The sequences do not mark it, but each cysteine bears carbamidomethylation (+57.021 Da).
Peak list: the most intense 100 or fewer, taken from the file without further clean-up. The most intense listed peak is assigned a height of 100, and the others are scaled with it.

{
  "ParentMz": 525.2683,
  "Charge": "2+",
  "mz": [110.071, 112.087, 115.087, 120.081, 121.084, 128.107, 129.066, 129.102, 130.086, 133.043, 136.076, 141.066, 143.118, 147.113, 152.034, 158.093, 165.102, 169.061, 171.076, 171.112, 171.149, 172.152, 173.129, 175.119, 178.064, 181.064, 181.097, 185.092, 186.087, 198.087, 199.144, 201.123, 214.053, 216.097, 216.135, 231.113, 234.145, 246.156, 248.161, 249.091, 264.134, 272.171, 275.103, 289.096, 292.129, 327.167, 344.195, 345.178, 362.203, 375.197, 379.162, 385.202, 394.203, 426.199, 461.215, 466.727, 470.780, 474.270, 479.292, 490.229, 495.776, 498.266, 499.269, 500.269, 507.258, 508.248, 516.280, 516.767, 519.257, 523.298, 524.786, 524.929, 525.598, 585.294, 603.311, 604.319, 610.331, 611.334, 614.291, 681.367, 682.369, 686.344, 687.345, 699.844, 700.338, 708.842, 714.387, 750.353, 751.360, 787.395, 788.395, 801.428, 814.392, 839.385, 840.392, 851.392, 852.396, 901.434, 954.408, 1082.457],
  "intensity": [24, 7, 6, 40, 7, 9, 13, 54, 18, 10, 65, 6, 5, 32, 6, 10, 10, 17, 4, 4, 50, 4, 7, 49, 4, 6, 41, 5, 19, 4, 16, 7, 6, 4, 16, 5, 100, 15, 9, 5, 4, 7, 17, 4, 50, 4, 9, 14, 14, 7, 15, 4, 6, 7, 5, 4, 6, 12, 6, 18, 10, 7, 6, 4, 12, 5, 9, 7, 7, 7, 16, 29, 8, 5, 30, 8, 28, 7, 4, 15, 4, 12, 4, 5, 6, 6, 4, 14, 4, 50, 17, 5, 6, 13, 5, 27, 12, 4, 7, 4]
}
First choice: VVTM[Oxidation]EVEAR
Assignment confidence: 0.99
Chemical formula: C43H76N12O16S | Intensity explained: 27% | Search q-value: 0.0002 | Measured neutral mass: 1048.522 Da | Order taken from the database: none
Ion assignments: y1 175.119 | y2 246.156 | y3 375.197 | y4 474.270 | y5 603.311 | y6 750.353 | y7 851.392 | y7²⁺ 426.199 | b2 199.144 | y1-NH3 158.093 | y5-H2O 585.294 | y6-CH4SO 686.344 | y7-CH4SO 787.395 | y7-CH4SO²⁺ 394.203 | y8-H2O²⁺ 466.727 | a2 171.149 | imm. R-NH3 112.087 | a2 M+1 172.152 | y5 M+1 604.319 | y6-CH4SO M+1 687.345 | y6 M+1 751.360 | y7-CH4SO M+1 788.395 | y7 M+1 852.396

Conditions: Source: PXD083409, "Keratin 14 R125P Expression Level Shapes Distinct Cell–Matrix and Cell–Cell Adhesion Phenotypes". Taxon: Homo sapiens. Sample details: material: integrin adhesion complexes from keratinocytes; time: 72 h culture; extract: DTBP-crosslinked integrin adhesion complex isolation, in-gel trypsin digestion. Digestion protease: trypsin. The instrument used was Q Exactive HF.